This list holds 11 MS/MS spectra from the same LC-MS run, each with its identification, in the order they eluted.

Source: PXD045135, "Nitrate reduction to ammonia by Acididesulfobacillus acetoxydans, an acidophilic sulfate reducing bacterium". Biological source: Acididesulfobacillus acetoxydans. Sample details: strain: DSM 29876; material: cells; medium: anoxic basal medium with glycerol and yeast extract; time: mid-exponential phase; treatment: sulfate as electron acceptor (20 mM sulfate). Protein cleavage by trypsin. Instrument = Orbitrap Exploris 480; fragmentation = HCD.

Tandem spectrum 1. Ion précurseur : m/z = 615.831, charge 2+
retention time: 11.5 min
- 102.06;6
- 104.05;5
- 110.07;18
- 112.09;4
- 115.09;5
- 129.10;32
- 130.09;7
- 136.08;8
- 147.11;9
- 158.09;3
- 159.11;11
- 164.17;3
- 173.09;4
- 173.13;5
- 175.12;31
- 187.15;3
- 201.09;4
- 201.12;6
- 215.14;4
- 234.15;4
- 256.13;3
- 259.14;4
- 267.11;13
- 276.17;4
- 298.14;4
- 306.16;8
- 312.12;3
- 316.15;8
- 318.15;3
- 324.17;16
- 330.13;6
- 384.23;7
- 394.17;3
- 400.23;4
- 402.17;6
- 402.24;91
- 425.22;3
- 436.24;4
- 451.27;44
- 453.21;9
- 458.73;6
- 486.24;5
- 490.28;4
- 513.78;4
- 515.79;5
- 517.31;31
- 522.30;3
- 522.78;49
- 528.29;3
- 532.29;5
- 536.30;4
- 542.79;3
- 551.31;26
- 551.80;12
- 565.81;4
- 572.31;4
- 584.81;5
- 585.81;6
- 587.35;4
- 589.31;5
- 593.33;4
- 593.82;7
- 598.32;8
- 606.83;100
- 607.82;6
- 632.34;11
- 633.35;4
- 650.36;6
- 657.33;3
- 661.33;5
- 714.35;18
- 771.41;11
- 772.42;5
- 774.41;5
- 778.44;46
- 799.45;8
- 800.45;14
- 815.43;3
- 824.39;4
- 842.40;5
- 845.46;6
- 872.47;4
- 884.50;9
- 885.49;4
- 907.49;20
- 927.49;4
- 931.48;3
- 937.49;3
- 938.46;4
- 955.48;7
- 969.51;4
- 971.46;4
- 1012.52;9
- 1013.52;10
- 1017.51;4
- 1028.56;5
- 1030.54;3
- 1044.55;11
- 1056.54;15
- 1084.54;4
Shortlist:
- EAELRDQLTR (almost certain)
Calculated mass: 1229.6364 Da | From protein: PD-(D/E)XK nuclease family transposase (DEACI_2145, A0A8S0X265) | Location: 248-257 | Protein's organism: Acididesulfobacillus acetoxydans | Stretches of unproven order: L4-R5
Ions assigned: a1 102.06 | immonium R-17 112.09 | y1-17 158.09 | a2 173.09 | y1 175.12 | b2 201.09 | y2-17 259.14 | y2 276.17 | b3-18 312.12 | b3 330.13 | y7^2 451.27 | y8^2 515.79 | y4 517.31 | y9^2 551.31 | p-18^2 606.83 | y5 632.34 | b6 714.35 | y6-17 771.41 | b7-18 824.39 | b7 842.40 | y7-17 884.50 | a8 927.49 | b8-18 937.49 | b8-17 938.46 | b8 955.48 | b9 1056.54

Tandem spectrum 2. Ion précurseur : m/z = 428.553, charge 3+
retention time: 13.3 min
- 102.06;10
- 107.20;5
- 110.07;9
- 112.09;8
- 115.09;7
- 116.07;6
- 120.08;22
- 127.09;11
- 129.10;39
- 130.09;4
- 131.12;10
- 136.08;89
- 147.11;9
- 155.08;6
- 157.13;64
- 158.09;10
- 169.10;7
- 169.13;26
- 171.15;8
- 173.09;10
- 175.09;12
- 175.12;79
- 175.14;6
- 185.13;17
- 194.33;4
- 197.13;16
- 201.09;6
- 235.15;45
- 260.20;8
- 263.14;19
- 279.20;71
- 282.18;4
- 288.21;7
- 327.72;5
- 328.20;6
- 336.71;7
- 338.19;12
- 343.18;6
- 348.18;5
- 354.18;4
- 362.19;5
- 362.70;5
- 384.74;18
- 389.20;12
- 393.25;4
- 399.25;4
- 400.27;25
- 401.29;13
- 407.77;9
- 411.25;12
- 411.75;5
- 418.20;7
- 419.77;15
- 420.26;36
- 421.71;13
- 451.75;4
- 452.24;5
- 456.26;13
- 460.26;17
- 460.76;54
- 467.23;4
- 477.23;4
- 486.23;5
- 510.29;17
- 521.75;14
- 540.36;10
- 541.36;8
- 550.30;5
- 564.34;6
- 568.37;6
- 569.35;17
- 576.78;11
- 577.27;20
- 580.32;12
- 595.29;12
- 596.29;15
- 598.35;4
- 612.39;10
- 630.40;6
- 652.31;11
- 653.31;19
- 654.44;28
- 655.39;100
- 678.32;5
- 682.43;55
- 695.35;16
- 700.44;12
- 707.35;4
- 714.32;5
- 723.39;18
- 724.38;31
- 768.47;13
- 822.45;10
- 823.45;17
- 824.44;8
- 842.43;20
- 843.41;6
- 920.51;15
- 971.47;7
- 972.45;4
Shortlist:
- LQAEFDNYRK (almost certain)
Calculated mass: 1282.6306 Da | From protein: Protein GrpE (grpE, A0A8S0VVF0) | Location: 132-141 | Protein's organism: Acididesulfobacillus acetoxydans | Stretches of unproven order: L1-Q2, N7-R9
Ions assigned: immonium E 102.06 | immonium R-17 112.09 | immonium F 120.08 | y1-18 129.10 | y1-17 130.09 | immonium Y 136.08 | y1 147.11 | y5^2 348.18 | y6^2 421.71 | y7-18^2 477.23 | y7^2 486.23 | y8^2 521.75 | y9-18^2 576.78 | y9-17^2 577.27 | y4 580.32 | y5-17 678.32 | y5 695.35 | y6 842.43 | y7 971.47

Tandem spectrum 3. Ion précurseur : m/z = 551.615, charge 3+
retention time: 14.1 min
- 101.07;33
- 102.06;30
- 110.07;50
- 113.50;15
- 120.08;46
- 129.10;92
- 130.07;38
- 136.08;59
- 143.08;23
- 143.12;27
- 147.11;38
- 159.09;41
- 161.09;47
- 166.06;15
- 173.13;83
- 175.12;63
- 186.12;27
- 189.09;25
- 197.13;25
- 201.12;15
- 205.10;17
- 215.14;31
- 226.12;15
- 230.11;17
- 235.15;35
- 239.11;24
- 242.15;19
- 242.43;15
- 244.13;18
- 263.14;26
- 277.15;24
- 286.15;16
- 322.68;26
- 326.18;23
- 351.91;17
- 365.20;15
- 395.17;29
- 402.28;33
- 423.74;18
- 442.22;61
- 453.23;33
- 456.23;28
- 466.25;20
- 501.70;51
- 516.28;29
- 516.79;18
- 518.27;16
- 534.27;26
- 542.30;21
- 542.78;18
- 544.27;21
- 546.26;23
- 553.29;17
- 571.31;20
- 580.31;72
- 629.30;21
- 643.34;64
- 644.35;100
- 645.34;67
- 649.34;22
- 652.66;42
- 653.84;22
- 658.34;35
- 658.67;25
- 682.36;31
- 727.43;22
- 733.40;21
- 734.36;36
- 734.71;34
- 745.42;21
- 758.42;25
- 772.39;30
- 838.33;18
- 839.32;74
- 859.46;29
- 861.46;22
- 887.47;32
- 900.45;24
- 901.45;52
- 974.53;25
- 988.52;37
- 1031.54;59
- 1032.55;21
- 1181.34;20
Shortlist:
- TSTGFGAGGATVEDVRK (almost certain)
Calculated mass: 1651.8166 Da | From protein: Deoxyribose-phosphate aldolase (deoC, A0A8S0Y0U5) | Location: 154-170 | Protein's organism: Acididesulfobacillus acetoxydans | Stretches of unproven order: T1-S2, G6-A7, G9-A10, V12-D14, V15-R16
Ions assigned: immonium E 102.06 | immonium F 120.08 | y1-18 129.10 | y1 147.11 | a2 161.09 | b2 189.09 | internal GAT 230.11 | y3 402.28 | y7^2 423.74 | y10^2 516.28 | y12-18^2 571.31 | y12^2 580.31 | y13-17^2 645.34 | y13^2 653.84 | y14^2 682.36 | y6 745.42 | y9 974.53

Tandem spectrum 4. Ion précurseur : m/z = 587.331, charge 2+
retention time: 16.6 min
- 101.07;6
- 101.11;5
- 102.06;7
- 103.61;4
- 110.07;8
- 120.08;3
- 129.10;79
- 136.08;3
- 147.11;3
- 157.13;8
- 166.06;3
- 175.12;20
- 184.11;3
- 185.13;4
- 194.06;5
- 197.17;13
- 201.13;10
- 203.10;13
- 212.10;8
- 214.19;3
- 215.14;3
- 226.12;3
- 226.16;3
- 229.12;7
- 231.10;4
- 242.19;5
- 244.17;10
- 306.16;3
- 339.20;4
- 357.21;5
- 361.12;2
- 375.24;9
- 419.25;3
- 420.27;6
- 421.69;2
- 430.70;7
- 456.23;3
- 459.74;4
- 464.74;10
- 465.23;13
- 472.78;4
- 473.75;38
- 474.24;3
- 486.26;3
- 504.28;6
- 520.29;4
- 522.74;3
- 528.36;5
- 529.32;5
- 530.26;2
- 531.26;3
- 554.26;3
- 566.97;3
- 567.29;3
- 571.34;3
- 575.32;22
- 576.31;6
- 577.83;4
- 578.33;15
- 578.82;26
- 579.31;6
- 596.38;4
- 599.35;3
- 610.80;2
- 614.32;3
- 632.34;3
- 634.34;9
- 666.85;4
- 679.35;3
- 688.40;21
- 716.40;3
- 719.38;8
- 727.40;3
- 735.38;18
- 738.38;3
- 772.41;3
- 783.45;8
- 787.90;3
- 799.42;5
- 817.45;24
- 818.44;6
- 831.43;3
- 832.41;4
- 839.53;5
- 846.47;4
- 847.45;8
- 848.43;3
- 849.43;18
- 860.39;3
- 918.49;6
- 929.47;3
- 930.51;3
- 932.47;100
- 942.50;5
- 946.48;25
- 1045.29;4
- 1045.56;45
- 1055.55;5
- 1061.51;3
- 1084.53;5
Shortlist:
- KIDELAESIR (almost certain)
Calculated mass: 1172.6401 Da | From protein: Probable cell division protein WhiA (whiA, A0A8S0W1P9) | Location: 299-308 | Protein's organism: Acididesulfobacillus acetoxydans | Stretches of unproven order: S8-I9
Ions assigned: a1 101.11 | immonium E 102.06 | y1 175.12 | a2 214.19 | b2 242.19 | b3-18 339.20 | b3 357.21 | y3 375.24 | b4 486.26 | y4 504.28 | y5 575.32 | p-18^2 578.33 | p-17^2 578.82 | b5 599.35 | y6 688.40 | b7 799.42 | y7 817.45 | y8 932.47 | y9 1045.56
Likely interfering peptide: IDPNTNTLMR, 2+, precursor 587.80. Ions: b2 229.12 | y2 306.16 | y3 419.25 | y5 634.34 | y6 735.38 | y7 849.43 | y8 946.48 | y9 1061.51

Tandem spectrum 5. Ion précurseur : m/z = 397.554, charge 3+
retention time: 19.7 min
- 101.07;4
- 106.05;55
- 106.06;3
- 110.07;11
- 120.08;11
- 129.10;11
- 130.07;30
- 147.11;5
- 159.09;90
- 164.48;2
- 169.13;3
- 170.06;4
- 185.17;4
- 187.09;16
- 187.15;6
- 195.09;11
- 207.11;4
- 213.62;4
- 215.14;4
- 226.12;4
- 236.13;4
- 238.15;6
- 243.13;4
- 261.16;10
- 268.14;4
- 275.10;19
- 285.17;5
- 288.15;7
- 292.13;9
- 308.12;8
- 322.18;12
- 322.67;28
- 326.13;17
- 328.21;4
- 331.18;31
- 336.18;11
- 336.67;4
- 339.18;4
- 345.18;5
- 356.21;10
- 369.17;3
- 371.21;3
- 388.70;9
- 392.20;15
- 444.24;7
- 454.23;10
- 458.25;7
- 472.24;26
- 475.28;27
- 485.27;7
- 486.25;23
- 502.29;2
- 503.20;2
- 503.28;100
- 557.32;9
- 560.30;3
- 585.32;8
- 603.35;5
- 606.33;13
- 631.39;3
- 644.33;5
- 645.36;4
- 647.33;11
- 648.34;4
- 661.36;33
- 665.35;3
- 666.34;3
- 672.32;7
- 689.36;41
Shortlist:
- RMPSITLMNK (highly likely)
Calculated mass: 1189.6311 Da | From protein: RNAP delta factor (DEACI_0385, A0A8S0W1R3) | Location: 83-92 | Protein's organism: Acididesulfobacillus acetoxydans | Stretches of unproven order: R1-M2, P3-S4, T6-L7
Ions assigned: y1-18 129.10 | y1 147.11 | y2 261.16 | b2 288.15 | y3 392.20 | a4 444.24 | b4-18 454.23 | b4 472.24 | a5 557.32 | b5 585.32 | y5 606.33

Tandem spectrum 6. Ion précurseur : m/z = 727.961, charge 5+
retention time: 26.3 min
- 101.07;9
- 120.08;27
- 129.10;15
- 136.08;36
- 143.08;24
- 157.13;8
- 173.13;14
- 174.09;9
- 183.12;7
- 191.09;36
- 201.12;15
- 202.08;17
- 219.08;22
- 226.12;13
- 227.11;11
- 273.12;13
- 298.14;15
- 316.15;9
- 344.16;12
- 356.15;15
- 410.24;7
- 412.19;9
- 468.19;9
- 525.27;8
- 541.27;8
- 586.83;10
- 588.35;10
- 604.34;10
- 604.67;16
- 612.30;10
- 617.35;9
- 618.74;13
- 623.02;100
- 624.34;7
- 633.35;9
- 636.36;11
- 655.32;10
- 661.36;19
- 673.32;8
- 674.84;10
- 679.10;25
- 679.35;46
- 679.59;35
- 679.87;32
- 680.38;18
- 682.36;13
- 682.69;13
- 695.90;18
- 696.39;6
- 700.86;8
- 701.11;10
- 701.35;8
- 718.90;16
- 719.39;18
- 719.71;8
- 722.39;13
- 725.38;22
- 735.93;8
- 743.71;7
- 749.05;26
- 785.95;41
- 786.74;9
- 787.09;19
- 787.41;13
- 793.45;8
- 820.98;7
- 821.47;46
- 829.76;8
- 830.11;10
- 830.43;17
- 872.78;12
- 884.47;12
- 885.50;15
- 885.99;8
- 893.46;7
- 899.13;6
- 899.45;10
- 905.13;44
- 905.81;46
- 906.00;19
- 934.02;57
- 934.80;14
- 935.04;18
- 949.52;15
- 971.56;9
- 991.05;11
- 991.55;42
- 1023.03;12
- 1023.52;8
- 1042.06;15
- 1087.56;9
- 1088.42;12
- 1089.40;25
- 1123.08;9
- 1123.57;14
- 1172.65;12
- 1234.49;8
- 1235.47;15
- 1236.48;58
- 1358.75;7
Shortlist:
- NSAALESYSPEELAEM(+15.99)SPQDAERLGIKDGERVK (highly likely)
Calculated mass: 3634.7421 Da | From protein: Formate dehydrogenase (DEACI_0613, A0A8S0WMR2) | Location: 442-474 | Protein's organism: Acididesulfobacillus acetoxydans | Stretches of unproven order: N1-S2, L5-S7, Y8-S9, P18-Q19, A21-D28, G29-K33
Ions assigned: immonium Q 101.07 | y1-18 129.10 | immonium Y 136.08 | a2 174.09 | b2 202.08 | b3 273.12 | b4 344.16 | y5 588.35 | y16^3 604.34 | y16^3 isotope 604.67 | y17^3 633.35 | b7 673.32 | y18^3 682.36 | y19^3 725.38 | y13^2 735.93 | y20^3 749.05 | y21^3 786.74 | y14^2 793.45 | y22^3 829.76 | y23^3 872.78 | y24^3 905.13 | y16^2 906.00 | y17^2 949.52 | y18^2 1023.03 | y19^2 1087.56 | y20^2 1123.08
Likely interfering peptide: VTDPQAIVSVNSGDVLQVGKR, 3+, precursor 728.07. Ions: b2 201.12 | b3 316.15 | b5 541.27 | b6 612.30 | y11 1172.65 | y13 1358.75

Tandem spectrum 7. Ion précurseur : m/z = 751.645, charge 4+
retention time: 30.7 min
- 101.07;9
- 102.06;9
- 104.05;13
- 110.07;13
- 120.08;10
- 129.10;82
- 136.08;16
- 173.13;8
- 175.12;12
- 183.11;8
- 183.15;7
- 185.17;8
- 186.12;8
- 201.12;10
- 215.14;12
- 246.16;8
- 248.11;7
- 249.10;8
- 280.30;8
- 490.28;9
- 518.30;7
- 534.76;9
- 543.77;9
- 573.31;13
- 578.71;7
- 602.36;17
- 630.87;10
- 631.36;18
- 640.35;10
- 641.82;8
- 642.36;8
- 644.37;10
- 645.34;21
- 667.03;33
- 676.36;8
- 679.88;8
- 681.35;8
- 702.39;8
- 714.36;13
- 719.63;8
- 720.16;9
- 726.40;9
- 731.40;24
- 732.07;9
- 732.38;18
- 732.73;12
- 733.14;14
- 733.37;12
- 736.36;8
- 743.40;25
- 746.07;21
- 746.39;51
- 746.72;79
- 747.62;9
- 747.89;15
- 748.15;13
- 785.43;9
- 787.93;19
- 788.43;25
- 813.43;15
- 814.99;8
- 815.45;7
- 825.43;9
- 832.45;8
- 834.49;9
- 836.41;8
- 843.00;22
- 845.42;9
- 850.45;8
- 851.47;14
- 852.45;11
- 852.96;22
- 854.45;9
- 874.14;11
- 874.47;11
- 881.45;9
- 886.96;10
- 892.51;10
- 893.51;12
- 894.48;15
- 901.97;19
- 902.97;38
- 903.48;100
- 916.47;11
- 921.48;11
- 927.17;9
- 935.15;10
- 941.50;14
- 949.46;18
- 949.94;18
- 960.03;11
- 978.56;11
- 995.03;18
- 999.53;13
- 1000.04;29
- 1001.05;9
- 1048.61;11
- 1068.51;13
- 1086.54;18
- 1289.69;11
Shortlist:
- NVRDTQVGDTITEAENPALFALPGYRR (highly likely)
Calculated mass: 3002.5210 Da | From protein: Elongation factor 4 (lepA, A0A8S0XA00) | Location: 268-294 | Protein's organism: Acididesulfobacillus acetoxydans | Stretches of unproven order: N1-Q6, G8-T10, A14-N16, P17-L19, F20-R26
Ions assigned: immonium Q 101.07 | immonium E 102.06 | immonium F 120.08 | immonium Y 136.08 | y1 175.12 | a2 186.12 | y8^2 490.28 | b10-18^2 534.76 | b10^2 543.77 | y11^2 630.87 | b12-18^2 641.82 | b6 714.36 | y13-18^2 743.40 | a7 785.43 | y14^2 787.93 | y14^2 isotope 788.43 | b7 813.43 | y7-17 815.45 | y15^2 852.45 | y15^2 isotope 852.96 | y16-17^2 894.48 | y16^2 902.97 | y18-18^2 1001.05 | b10-18 1068.51 | b10 1086.54

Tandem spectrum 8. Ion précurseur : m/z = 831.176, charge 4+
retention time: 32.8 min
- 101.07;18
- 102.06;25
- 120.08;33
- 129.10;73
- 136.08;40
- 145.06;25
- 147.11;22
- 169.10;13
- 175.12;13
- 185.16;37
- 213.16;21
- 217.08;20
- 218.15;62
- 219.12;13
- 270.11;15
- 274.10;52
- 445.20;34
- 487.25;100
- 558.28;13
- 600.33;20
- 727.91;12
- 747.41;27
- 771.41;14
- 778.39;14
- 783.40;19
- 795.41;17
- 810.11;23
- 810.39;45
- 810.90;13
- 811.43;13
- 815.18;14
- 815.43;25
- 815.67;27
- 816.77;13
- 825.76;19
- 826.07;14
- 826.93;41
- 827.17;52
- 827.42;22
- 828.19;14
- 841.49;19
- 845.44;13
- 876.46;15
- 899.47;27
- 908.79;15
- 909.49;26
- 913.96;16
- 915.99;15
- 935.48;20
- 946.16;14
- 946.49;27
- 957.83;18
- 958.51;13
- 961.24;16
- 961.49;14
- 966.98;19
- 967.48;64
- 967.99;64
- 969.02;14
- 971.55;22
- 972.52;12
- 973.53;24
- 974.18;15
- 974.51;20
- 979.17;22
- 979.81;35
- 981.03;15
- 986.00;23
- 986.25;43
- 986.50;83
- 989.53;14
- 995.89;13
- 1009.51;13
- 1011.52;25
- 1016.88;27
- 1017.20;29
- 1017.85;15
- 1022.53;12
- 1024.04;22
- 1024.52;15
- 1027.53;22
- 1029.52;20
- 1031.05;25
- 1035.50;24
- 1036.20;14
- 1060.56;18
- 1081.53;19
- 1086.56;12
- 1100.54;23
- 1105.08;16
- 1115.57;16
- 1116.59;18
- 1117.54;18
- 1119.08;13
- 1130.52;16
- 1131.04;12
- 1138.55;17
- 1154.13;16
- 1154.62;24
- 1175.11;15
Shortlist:
- SGEIVREQQSM(+15.99)TEDEIRTKVLEFIPGDAK (almost certain)
Calculated mass: 3320.6558 Da | From protein: Electron transfer flavoprotein subunit alpha (DEACI_2542, A0A8S0WGG4) | Location: 279-307 | Protein's organism: Acididesulfobacillus acetoxydans | Stretches of unproven order: S1-G2, R6-E7, S10-M11, T12-E13, D14-K19, P25-D27
Ions assigned: immonium Q 101.07 | immonium E 102.06 | immonium F 120.08 | y1-18 129.10 | b2 145.06 | y1 147.11 | y2 218.15 | internal PGD 270.11 | b3 274.10 | y5 487.25 | y6 600.33 | y7 747.41 | b7 771.41 | b20^3 778.39 | p-64^4 815.18 | p-64^4 isotope 815.43 | p-17^4 826.93 | y8 876.46 | b8 899.47 | y16^2 915.99 | y24^3 946.16 | y24^3 isotope 946.49 | y9-17 972.52 | y25^3 979.17 | y9 989.53 | b9-18 1009.51 | y26^3 1016.88 | y18-17^2 1022.53 | b9 1027.53 | y18^2 1031.05 | b19^2 1117.54

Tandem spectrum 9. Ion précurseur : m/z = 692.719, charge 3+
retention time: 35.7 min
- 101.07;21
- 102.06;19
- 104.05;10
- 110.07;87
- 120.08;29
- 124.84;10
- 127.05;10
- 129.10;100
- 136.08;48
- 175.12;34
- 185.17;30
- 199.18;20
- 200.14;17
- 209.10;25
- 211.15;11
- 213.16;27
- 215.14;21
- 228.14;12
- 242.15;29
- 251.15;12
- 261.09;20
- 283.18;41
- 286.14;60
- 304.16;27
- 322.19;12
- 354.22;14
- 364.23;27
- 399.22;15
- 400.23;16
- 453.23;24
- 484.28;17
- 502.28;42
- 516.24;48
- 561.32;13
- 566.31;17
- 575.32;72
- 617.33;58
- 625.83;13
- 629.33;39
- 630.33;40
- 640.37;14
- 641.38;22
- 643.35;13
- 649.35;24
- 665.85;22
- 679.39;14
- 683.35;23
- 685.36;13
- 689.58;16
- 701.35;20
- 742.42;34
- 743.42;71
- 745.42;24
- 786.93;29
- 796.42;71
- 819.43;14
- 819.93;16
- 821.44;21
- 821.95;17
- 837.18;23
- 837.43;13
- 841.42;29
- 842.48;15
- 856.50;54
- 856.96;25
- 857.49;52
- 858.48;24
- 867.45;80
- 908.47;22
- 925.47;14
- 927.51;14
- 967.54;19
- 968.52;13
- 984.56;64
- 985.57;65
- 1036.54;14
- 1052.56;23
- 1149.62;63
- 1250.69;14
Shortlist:
- LLHAMIFTPGKAFFPVMR (almost certain)
Calculated mass: 2075.1213 Da | From protein: Methylenetetrahydrofolate reductase (DEACI_0514, A0A8S0X389) | Location: 367-384 | Protein's organism: Acididesulfobacillus acetoxydans | Stretches of unproven order: G10-K11, P15-M17
Ions assigned: immonium M 104.05 | immonium H 110.07 | immonium F 120.08 | y1 175.12 | a2 199.18 | internal PGK 283.18 | internal LHA 322.19 | internal PGKA 354.22 | b3 364.23 | internal LHAM 453.23 | y4 502.28 | b5 566.31 | y10^2 575.32 | y11-17^2 617.33 | y11^2 625.83 | y5 649.35 | b6 679.39 | y6 796.42 | y14^2 821.44 | y15^2 856.96 | y7 867.45 | y16^2 925.47 | b8 927.51 | y9 1052.56 | y10 1149.62 | y11 1250.69
Likely interfering peptide: ADVIQILLPDER, 2+, precursor 691.39. Ions: b3 286.14 | y2 304.16 | b4 399.22 | y4 516.24 | y5 629.33 | b6 640.37 | y6 742.42

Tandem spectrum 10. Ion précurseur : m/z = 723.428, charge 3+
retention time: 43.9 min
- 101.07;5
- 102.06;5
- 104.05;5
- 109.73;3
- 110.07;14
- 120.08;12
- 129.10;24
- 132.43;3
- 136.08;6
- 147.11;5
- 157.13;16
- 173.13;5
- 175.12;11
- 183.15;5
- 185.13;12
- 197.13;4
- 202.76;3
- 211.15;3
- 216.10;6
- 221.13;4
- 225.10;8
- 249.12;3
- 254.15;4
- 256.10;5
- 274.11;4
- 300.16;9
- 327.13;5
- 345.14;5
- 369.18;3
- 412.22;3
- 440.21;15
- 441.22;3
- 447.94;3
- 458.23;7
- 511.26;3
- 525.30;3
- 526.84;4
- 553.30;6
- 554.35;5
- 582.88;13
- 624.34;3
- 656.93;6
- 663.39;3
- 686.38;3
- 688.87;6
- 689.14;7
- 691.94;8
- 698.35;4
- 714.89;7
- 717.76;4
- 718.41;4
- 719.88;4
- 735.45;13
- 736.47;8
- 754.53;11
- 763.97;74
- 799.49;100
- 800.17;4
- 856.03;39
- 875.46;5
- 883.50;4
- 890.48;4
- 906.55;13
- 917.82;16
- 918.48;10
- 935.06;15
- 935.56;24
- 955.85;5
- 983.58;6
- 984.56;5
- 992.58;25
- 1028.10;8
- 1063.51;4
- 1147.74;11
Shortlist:
- LADGTIAGSAFPLLQGLRVLR (almost certain)
Calculated mass: 2167.2477 Da | From protein: N-acetylglucosamine-6-phosphate deacetylase (DEACI_2009, A0A8S0W901) | Location: 326-346 | Protein's organism: Acididesulfobacillus acetoxydans | Stretches of unproven order: A10-F11, P12-L20
Ions assigned: immonium Q 101.07 | immonium F 120.08 | a2 157.13 | y1 175.12 | internal PL-28 183.15 | b2 185.13 | internal PL 211.15 | internal AGS 216.10 | internal DGT-18 256.10 | internal DGT 274.11 | b3 300.16 | internal ADGT 345.14 | b5-18 440.21 | b5 458.23 | b6-18 553.30 | y10^2 582.88 | b7-18 624.34 | y12^2 691.94 | p-17^3 717.76 | y13^2 735.45 | y14^2 763.97 | y15^2 799.49 | y16^2 856.03 | y17^2 906.55 | y18^2 935.06 | y18^2 isotope 935.56 | y19-18^2 983.58 | y19^2 992.58 | y20^2 1028.10 | y10-17 1147.74

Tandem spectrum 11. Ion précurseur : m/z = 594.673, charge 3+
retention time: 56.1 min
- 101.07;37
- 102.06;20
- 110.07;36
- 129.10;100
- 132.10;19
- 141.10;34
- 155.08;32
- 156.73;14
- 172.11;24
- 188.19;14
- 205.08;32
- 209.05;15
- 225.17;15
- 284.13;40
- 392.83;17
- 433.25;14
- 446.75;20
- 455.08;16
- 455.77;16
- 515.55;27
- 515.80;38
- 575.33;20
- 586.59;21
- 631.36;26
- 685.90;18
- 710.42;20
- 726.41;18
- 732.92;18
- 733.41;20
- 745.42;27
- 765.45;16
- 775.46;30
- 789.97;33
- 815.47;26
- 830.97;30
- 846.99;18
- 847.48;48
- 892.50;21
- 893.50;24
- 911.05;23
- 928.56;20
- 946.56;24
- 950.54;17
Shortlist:
- ADGRLVNQIVRELLDA (highly likely)
Calculated mass: 1780.9795 Da | From protein: Aspartyl/glutamyl-tRNA amidotransferase subunit B-related protein (DEACI_1271, A0A8S0Y0U8) | Location: 135-150 | Protein's organism: Acididesulfobacillus acetoxydans | Stretches of unproven order: A1-Q8, V10-L13
Ions assigned: immonium Q 101.07 | immonium E 102.06 | y2 205.08 | y8-18^2 455.77 | b13^2 732.92 | y14-17^2 789.97 | y7 815.47 | b15^2 846.99 | y15-17^2 847.48 | y8 928.56